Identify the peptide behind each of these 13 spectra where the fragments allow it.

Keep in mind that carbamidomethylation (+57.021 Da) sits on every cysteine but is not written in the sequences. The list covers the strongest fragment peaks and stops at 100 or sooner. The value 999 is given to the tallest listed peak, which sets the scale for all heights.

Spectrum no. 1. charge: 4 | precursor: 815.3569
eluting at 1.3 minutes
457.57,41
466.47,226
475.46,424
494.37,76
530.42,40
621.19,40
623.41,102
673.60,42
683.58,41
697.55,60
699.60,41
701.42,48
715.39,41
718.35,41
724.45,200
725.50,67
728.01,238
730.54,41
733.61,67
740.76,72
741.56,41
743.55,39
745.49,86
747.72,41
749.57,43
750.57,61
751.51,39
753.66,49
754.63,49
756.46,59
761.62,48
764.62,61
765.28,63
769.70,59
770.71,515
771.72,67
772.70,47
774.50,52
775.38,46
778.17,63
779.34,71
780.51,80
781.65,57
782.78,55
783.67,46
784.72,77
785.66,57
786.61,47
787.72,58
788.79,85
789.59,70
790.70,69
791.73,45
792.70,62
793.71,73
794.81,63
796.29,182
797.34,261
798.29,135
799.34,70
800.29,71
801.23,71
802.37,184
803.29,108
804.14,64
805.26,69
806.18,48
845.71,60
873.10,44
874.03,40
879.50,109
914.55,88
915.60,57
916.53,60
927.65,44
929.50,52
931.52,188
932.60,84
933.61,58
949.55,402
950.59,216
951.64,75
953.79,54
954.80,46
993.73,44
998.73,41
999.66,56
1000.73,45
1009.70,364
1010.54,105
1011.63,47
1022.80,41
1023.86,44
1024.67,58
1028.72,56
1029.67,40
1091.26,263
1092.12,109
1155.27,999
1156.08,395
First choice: FDFPERDDAN(+0.98)WLCHTLYQPQTESMTR (0.45); else FDFPERDDANWLCHTLYQ(+0.98)PQTESMTR (0.20); else FDFPERDDANWLCHTLYQPQTESMTR as its M+1 isotope (0.15); else FDFPER(+0.98)DDANWLCHTLYQPQTESMTR (0.10); else another sequence or form (0.10)
Ion assignments, taking the likeliest candidate: {"475.46": "y8^2+", "494.37": "y4", "623.41": "y5", "724.45": "y6", "725.50": "y6 M+1", "770.71": "b18^3+", "796.29": "y13^2+", "879.50": "a7 or b21^3+", "931.52": "y8-H2O", "932.60": "y8-H2O M+1", "949.55": "y8", "950.59": "y8 M+1", "1009.70": "b16^2+", "1155.27": "b18^2+"}

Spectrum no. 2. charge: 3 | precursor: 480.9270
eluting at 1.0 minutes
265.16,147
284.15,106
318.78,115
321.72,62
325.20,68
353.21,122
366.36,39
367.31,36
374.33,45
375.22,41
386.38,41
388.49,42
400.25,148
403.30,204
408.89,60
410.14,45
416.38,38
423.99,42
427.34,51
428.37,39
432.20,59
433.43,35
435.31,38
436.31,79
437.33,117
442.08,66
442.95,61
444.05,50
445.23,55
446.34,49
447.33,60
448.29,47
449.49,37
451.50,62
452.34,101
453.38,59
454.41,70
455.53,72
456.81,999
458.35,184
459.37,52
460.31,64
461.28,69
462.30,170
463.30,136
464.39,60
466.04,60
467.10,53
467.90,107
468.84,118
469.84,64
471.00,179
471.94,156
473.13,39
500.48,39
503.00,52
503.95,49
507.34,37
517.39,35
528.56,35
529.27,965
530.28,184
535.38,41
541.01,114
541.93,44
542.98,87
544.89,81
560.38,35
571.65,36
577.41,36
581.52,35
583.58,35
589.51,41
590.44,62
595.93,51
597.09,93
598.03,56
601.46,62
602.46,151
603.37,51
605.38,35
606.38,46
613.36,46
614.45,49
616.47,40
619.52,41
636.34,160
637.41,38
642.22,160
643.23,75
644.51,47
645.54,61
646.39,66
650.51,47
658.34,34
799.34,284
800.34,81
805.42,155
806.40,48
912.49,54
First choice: (+26.02)-GGVIPGEYIPAVDK (0.80); else another sequence or form (0.20)
Ion assignments: {"265.16": "y5^2+", "318.78": "b7^2+", "353.21": "b4", "400.25": "b8^2+", "403.30": "y7^2+", "456.81": "b9^2+", "467.90": "y8^2+", "507.34": "b6", "529.27": "y5", "530.28": "y5 M+1", "541.01": "b11^2+", "544.89": "y10^2+", "636.34": "b7", "637.41": "b7 M+1", "799.34": "b8", "800.34": "b8 M+1", "805.42": "y7", "806.40": "y7 M+1", "912.49": "b9"}

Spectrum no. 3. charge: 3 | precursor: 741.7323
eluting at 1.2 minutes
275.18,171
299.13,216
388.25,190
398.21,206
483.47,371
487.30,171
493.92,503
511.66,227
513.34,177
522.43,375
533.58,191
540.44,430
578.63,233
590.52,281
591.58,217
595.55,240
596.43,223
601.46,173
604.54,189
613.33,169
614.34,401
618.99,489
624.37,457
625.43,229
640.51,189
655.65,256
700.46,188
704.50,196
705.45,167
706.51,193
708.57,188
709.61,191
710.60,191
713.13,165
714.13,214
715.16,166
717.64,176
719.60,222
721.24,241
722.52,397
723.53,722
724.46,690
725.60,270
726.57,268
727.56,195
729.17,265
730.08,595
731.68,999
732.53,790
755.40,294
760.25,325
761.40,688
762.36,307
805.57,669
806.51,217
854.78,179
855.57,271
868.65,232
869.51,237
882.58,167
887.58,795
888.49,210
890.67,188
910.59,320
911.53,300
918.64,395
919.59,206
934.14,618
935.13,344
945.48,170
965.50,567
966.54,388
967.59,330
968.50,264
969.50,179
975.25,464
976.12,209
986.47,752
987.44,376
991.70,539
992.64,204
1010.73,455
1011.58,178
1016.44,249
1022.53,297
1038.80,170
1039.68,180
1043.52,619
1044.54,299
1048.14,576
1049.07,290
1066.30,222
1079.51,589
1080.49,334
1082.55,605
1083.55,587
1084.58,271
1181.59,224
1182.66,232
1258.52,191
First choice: KLN(+0.98)SAVFPSAQGGPLMHVIAGK (0.95)
Ion assignments: {"275.18": "y3", "388.25": "y4", "487.30": "y5", "540.44": "y11^2+", "601.46": "b12^2+", "604.54": "y12^2+", "614.34": "b6", "624.37": "y6", "625.43": "y6 M+1", "755.40": "y7", "761.40": "b7", "762.36": "b7 M+1", "805.57": "y16^2+", "890.67": "y18^2+", "918.64": "b18^2+", "934.14": "y19^2+", "945.48": "b9", "965.50": "y9", "966.54": "y9 M+1", "975.25": "b19^2+", "991.70": "y20^2+", "1010.73": "b20^2+", "1016.44": "b10", "1022.53": "y10", "1048.14": "y21^2+", "1079.51": "y11", "1080.49": "y11 M+1"}

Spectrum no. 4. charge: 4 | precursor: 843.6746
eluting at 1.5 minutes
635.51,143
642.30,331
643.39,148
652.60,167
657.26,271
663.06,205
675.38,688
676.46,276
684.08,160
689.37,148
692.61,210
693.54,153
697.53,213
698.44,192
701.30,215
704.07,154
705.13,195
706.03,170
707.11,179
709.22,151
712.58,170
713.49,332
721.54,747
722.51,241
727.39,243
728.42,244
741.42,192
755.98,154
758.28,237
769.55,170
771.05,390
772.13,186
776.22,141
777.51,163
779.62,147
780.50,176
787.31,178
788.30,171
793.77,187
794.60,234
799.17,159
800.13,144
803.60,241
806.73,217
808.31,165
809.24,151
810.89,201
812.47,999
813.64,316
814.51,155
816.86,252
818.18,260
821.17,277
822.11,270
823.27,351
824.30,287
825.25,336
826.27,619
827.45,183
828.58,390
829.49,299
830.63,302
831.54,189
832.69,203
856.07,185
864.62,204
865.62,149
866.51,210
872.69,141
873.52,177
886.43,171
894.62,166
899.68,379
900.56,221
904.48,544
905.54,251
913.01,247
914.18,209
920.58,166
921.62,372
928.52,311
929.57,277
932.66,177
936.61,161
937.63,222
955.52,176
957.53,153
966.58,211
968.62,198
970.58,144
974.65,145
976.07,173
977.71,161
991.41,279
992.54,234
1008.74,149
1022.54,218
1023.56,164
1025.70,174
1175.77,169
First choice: FSLVEVTQSPSLLLQ(+0.98)GMVGSQM(+15.99)PIAVSHGEGR (0.35); else FSLVEVTQSPSLLLQGMVGSQ(+0.98)M(+15.99)PIAVSHGEGR (0.30); else FSLVEVTQSPSLLLQGMVGSQM(+15.99)PIAVSHGEGR as its M+1 isotope (0.15); else another sequence or form (0.20)
Ion assignments, taking the likeliest candidate: {"642.30": "y6", "643.39": "y6 M+1", "675.38": "b6", "676.46": "b6 M+1", "721.54": "y14^2+", "741.42": "y7", "771.05": "y15^2+", "812.47": "y8", "813.64": "y8 M+1", "886.43": "b8-H2O", "904.48": "b8", "905.54": "b8 M+1", "1022.54": "y10", "1023.56": "y10 M+1"}

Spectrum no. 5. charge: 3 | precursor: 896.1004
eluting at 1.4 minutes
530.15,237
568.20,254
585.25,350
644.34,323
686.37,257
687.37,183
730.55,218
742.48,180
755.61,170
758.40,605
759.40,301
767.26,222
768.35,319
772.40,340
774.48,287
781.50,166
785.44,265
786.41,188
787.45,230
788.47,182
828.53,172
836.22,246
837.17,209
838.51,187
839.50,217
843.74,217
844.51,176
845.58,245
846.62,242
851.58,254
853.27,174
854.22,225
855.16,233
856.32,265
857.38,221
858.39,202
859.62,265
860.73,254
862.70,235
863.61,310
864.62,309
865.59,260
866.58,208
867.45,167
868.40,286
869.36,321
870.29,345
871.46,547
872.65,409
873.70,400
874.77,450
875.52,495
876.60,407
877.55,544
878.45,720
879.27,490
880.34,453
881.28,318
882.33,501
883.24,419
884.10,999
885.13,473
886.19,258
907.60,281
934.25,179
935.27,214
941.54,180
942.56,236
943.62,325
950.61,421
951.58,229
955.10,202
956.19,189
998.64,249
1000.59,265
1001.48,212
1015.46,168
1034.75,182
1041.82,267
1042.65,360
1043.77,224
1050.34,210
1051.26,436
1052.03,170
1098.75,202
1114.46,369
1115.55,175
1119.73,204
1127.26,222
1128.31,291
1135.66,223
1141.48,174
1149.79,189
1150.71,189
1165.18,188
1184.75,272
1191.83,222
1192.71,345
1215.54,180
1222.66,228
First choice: NANDGISLVQTAEGNLNEIN(+0.98)SNLQR as its M+1 isotope (0.10); else NANDGISLVQTAEGNLNEINSNLQR as its M+2 isotope (0.10); else N(+0.98)ANDGISLVQTAEGNLNEINSNLQR as its M+1 isotope (0.05); else NANDGISLVQTAEGNLN(+0.98)EINSNLQR as its M+1 isotope (0.05); else another sequence or form (0.70)
The extra dalton could be deamidation or an isotope peak.
Ion assignments, taking the likeliest candidate: {"530.15": "y4", "585.25": "b6", "785.44": "b8", "845.58": "y7", "1051.26": "y19^2+", "1135.66": "b22^2+"}

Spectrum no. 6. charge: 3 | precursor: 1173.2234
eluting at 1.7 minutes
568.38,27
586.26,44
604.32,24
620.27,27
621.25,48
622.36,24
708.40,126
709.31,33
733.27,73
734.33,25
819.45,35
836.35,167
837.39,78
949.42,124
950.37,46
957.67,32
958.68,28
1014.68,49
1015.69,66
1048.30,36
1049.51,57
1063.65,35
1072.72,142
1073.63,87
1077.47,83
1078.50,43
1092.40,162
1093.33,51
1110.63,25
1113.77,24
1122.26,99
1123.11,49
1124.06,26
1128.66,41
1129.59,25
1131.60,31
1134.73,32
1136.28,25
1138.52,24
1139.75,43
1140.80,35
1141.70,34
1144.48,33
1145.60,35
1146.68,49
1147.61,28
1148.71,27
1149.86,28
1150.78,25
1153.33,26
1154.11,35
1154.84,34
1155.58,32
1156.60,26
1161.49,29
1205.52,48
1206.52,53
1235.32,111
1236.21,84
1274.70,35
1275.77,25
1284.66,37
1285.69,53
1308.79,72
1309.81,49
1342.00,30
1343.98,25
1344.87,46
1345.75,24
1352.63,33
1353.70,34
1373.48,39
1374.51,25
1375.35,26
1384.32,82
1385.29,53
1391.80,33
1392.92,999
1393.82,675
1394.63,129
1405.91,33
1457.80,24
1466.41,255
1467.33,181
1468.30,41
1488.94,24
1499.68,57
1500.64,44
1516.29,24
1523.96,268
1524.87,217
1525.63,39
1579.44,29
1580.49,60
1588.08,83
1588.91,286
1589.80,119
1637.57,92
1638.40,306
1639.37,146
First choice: IEVEDFPAFILVDDKGNDFFQQIQSSQCAR as its M+1 isotope (0.60); else IEVEDFPAFILVDDKGNDFFQQ(+0.98)IQSSQCAR (0.10); else IEVEDFPAFILVDDKGNDFFQQIQ(+0.98)SSQCAR (0.10); else IEVEDFPAFILVDDKGNDFFQ(+0.98)QIQSSQCAR (0.10); else another sequence or form (0.10)
Ion assignments, taking the likeliest candidate: {"586.26": "b5", "621.25": "y5", "622.36": "y5 M+1", "708.40": "y6", "709.31": "y6 M+1", "733.27": "b6", "734.33": "b6 M+1", "836.35": "y7", "837.39": "y7 M+1", "949.42": "y8", "950.37": "y8 M+1", "1072.72": "y18^2+", "1077.47": "y9", "1078.50": "y9 M+1", "1092.40": "y28^3+", "1122.26": "y19^2+", "1161.49": "b10", "1205.52": "y10", "1235.32": "y21^2+", "1274.70": "b11", "1275.77": "b11 M+1", "1308.79": "y22^2+", "1352.63": "y11", "1353.70": "y11 M+1", "1392.92": "y24^2+", "1466.41": "y25^2+", "1499.68": "y12", "1500.64": "y12 M+1", "1523.96": "y26^2+", "1588.08": "y27^2+", "1637.57": "y28^2+"}

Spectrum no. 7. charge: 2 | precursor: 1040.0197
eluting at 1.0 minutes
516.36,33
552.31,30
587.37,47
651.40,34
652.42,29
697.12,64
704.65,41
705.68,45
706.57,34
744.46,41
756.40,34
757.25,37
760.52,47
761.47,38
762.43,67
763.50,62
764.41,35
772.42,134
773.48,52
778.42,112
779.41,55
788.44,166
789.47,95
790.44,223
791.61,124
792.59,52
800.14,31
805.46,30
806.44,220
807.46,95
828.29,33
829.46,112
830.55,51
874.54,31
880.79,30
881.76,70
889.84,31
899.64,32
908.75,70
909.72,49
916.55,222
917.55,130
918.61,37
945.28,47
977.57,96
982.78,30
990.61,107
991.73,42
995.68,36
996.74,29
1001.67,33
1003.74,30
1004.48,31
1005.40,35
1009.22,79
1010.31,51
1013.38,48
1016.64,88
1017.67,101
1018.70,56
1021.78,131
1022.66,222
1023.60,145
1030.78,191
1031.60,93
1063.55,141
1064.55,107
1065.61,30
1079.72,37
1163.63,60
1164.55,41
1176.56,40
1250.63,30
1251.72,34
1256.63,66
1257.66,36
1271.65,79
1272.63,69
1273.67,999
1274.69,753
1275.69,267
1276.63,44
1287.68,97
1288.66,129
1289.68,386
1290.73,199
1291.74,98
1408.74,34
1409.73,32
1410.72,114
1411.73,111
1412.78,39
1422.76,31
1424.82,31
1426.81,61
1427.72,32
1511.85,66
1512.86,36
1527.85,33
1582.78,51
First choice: not identified

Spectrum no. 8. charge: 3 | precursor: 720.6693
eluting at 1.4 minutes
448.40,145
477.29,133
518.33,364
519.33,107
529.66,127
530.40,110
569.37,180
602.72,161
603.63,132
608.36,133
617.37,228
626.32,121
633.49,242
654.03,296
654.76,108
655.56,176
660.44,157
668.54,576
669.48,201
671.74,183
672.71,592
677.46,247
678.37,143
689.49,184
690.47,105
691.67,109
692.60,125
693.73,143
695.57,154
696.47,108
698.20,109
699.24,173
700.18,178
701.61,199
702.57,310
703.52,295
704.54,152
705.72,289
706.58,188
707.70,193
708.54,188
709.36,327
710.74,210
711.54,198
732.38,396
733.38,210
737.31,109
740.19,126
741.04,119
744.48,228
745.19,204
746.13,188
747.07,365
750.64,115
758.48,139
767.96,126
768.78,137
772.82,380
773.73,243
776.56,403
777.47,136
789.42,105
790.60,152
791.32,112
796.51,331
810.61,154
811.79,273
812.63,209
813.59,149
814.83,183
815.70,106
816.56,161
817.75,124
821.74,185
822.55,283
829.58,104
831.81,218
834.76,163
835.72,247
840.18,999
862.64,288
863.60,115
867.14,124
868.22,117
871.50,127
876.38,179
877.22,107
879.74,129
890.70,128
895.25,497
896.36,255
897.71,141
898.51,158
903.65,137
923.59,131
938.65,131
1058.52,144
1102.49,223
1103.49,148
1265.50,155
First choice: MAIGPVVDN(+0.98)GFYYDVDLDR (0.95)
Ion assignments: {"518.33": "y4", "519.33": "y4 M+1", "569.37": "b6", "617.37": "y5", "633.49": "b12^2+", "668.54": "b7", "669.48": "b7 M+1", "689.49": "y11^2+", "732.38": "y6", "733.38": "y6 M+1", "747.07": "y12^2+", "772.82": "b14^2+", "796.51": "y13^2+", "898.51": "b9", "1058.52": "y8", "1102.49": "b11", "1103.49": "b11 M+1"}

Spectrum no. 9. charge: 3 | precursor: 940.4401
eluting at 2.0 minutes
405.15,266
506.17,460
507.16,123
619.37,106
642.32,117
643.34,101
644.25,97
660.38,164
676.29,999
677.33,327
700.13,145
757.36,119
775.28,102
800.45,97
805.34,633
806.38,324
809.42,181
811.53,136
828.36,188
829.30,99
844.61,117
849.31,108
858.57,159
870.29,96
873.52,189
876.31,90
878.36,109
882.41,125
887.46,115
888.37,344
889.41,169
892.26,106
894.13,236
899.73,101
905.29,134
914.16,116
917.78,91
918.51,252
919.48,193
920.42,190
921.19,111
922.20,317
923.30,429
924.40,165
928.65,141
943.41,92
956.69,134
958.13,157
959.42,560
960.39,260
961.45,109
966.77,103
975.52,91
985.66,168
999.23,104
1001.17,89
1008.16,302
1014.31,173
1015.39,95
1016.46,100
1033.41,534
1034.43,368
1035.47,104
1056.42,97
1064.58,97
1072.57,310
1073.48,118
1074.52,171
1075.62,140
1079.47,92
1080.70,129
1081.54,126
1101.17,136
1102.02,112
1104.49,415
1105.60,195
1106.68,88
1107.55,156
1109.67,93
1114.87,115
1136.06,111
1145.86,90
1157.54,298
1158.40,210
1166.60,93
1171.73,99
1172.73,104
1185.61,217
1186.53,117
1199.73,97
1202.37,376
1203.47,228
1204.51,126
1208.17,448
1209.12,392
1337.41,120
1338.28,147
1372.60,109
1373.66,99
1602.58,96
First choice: no reliable match

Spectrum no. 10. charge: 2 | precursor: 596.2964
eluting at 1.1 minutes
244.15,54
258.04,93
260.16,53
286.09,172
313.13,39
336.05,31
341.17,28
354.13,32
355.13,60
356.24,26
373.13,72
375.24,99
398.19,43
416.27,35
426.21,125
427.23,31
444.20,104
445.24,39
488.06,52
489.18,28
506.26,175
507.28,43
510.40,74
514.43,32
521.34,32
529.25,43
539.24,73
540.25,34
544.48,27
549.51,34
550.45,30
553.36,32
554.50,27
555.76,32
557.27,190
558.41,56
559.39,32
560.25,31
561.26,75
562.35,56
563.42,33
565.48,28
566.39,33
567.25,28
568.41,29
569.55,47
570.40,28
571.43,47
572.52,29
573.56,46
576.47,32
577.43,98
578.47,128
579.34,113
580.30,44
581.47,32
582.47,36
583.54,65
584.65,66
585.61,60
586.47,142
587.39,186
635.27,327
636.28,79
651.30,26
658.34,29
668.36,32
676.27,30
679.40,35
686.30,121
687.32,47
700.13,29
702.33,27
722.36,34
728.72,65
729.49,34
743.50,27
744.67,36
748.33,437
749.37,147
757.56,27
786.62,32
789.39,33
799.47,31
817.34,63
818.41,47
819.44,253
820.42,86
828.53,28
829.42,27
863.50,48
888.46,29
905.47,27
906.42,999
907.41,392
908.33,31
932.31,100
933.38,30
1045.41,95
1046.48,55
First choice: DGISALQ(+0.98)MDIK (0.99)
Ion assignments: {"258.04": "a3", "260.16": "y2", "286.09": "b3", "355.13": "b4-H2O", "373.13": "b4", "375.24": "y3", "426.21": "b5-H2O", "427.23": "b5-H2O M+1", "444.20": "b5", "445.24": "b5 M+1", "506.26": "y4", "507.28": "y4 M+1", "539.24": "b6-H2O", "540.25": "b6-H2O M+1", "557.27": "b6", "558.41": "b6 M+1", "587.39": "prec-H2O^2+", "635.27": "y5", "636.28": "y5 M+1", "668.36": "b7-H2O", "686.30": "b7", "687.32": "b7 M+1", "748.33": "y6", "749.37": "y6 M+1", "817.34": "b8", "819.44": "y7", "820.42": "y7 M+1", "888.46": "y8-H2O", "906.42": "y8", "907.41": "y8 M+1", "932.31": "b9", "933.38": "b9 M+1", "1045.41": "b10", "1046.48": "b10 M+1"}

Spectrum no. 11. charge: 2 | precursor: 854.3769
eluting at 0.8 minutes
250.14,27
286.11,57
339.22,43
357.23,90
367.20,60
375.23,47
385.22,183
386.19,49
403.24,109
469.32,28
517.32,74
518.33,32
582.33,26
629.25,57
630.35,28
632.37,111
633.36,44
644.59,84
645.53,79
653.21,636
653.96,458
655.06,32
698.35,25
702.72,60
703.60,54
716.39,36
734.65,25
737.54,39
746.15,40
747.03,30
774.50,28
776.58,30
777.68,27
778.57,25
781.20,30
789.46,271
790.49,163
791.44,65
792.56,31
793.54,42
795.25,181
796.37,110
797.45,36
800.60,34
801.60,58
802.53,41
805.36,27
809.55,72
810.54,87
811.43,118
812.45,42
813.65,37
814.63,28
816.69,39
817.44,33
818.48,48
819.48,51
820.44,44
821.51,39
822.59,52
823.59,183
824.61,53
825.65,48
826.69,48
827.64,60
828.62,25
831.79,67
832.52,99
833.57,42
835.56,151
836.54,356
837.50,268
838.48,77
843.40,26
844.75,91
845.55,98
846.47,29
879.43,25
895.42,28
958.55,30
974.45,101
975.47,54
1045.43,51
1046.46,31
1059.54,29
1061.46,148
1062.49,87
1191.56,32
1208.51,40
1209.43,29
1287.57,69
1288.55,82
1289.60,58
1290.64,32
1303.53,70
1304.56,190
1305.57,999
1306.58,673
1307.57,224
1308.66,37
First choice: not identified

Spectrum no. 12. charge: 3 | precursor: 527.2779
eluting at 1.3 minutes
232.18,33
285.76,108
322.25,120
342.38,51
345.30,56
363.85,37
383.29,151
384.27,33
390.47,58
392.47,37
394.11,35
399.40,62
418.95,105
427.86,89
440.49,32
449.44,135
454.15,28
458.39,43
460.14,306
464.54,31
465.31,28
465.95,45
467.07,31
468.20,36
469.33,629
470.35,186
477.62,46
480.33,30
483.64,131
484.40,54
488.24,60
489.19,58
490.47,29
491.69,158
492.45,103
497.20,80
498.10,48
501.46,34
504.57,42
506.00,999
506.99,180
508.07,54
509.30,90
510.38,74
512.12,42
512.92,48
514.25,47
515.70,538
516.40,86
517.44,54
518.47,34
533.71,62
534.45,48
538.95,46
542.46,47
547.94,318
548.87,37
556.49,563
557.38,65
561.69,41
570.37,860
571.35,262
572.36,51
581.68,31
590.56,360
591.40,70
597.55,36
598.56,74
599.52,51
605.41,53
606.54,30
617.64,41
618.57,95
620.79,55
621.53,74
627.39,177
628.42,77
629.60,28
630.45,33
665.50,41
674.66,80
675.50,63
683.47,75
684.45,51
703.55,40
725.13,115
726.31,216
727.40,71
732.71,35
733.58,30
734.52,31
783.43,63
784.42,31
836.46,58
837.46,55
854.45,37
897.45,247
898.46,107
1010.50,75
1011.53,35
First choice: IAT(-18.01)DPFVGNLTFFR (0.45); else IATD(-18.01)PFVGNLTFFR (0.30); else another sequence or form (0.25)
Too few site-determining ions to place the modification firmly.
Ion assignments, taking the likeliest candidate: {"285.76": "y4^2+", "322.25": "y2", "383.29": "b4", "384.27": "b4 M+1", "418.95": "y7-H2O^2+", "427.86": "y7^2+", "449.44": "b9^2+", "469.33": "y3", "470.35": "y3 M+1", "480.33": "b5", "506.00": "b10^2+", "556.49": "b11^2+", "570.37": "y4", "571.35": "y4 M+1", "590.56": "y10-H2O^2+", "627.39": "b6", "628.42": "b6 M+1", "683.47": "y5", "725.13": "y13-H2O^2+", "726.31": "b7", "727.40": "b7 M+1", "783.43": "b8", "784.42": "b8 M+1", "854.45": "y7", "897.45": "b9", "898.46": "b9 M+1", "1010.50": "b10", "1011.53": "b10 M+1"}

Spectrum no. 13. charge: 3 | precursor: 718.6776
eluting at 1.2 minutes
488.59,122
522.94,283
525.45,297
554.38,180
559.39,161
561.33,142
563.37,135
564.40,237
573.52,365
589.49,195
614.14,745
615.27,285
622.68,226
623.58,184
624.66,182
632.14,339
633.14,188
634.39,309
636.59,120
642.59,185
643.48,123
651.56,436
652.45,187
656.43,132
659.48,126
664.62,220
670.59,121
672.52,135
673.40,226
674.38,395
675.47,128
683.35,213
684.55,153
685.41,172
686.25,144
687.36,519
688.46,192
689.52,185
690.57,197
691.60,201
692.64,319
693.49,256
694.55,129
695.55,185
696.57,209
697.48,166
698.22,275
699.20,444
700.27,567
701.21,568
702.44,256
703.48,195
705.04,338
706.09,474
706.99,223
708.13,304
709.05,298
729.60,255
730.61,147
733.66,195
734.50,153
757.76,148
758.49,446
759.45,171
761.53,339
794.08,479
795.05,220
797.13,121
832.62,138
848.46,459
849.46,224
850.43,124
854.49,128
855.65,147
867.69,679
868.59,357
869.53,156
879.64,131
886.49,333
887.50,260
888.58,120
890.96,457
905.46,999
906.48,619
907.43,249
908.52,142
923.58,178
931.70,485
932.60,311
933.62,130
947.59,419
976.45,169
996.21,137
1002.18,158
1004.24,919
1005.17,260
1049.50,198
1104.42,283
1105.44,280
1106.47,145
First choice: DAGVM(+15.99)AASWAQYQAQDALIK as its M+1 isotope (0.90)
Ion assignments: {"559.39": "y5", "561.33": "b6", "589.49": "y10^2+", "632.14": "b7", "634.39": "b12^2+", "687.36": "y6", "688.46": "y6 M+1", "758.49": "y7", "759.45": "y7 M+1", "761.53": "y13^2+", "797.13": "y14^2+", "832.62": "y15^2+", "855.65": "b16^2+", "886.49": "y8", "890.96": "b17^2+", "905.46": "b9", "906.48": "b9 M+1", "947.59": "b18^2+", "976.45": "b10", "1004.24": "b19^2+", "1049.50": "y9", "1104.42": "b11"}

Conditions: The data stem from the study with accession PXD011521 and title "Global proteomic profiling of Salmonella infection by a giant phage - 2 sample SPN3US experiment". Proteins were proteolysed with trypsin. Measurements were performed with LTQ Orbitrap Velos as the instrument. Fragments were measured at unit resolution, so match them within 0.5 m/z.